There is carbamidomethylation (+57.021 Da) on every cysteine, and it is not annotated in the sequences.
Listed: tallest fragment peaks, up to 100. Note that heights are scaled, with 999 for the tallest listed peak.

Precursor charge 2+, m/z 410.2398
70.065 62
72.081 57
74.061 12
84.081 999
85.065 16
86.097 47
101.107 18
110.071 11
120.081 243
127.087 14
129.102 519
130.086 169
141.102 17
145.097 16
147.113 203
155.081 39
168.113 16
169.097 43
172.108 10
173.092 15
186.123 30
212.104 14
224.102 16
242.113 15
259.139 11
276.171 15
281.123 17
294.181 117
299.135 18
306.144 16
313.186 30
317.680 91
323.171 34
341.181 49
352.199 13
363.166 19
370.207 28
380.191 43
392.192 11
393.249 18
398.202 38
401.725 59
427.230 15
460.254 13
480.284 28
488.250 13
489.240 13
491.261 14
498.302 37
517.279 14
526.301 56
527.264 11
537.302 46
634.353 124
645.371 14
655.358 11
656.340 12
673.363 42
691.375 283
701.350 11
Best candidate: KGPGSVFK
Posterior probability: 99%
Elemental formula: C38H62N10O10
Theoretical neutral mass: 818.4650 Da
Mass error: +0.0 ppm
Share of listed intensity explained: 89%
Protein's organism: Mytilus edulis
Measured neutral mass: 818.465 Da
Order not shown by the fragments: none
Peak identities: 70.065 Imm-P; 72.081 Imm-V; 84.081 Imm-K-17; 101.107 a1; 120.081 Imm-F; 127.087 internal GP-28; 129.102 y1-18; 130.086 y1-17; 147.113 y1; 155.081 internal GP; 168.113 b2-18; 169.097 b2-17; 186.123 b2; 212.104 internal GPG; 224.102 internal PGS-18; 242.113 internal PGS; 276.171 y2-18; 294.181 y2; 299.135 internal GPGS; 317.680 y6^2; 323.171 b4-17; 341.181 internal PGSV; 393.249 y3; 401.725 p-17^2; 427.230 b5; 480.284 y4; 488.250 internal PGSVF; 498.302 a6; 526.301 b6; 537.302 y5; 634.353 y6; 645.371 a7; 655.358 b7-18; 656.340 b7-17; 673.363 b7; 691.375 y7

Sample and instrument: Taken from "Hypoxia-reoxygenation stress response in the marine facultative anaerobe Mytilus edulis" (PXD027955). Taxon: Mytilus edulis. Sample conditions: material: digestive gland mitochondria; extract: phosphoprotein enrichment; treatment: normoxic control. Proteolytic enzyme: trypsin. Acquisition instrument: Q Exactive.